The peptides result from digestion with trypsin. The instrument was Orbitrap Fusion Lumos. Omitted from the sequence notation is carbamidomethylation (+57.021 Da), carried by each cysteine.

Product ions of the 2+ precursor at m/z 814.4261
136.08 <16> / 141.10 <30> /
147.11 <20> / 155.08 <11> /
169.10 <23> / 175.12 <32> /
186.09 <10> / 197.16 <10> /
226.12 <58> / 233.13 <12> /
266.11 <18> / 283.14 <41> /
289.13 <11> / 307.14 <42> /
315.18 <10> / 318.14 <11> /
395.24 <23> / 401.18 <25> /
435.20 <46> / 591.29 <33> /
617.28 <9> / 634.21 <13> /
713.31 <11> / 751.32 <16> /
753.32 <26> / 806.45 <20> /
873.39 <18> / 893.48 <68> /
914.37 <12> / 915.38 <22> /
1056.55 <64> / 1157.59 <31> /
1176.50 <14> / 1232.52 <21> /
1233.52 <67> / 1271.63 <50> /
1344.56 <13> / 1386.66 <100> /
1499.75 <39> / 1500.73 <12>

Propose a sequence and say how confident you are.
KLDNTYSGYNALIR
Match probability: 99%
Also possible: n/a

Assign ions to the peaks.
175.12	y1
806.45	y7
893.48	y8
1056.55	y9
1157.59	y10
1271.63	y11
1386.66	y12
1499.75	y13
136.08	Y immonium

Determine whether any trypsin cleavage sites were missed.
Missed sites: 1, after K1.

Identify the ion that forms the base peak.
m/z 1386.66 is assigned as y12, that is, the last 12 residues (DNTYSGYNALIR), charge 1+.

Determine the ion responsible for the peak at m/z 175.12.
mz=175.12; ion=y1; description=the last residue (R), charge 1+

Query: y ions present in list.
y1, y7, y8, y9, y10, y11, y12 and y13.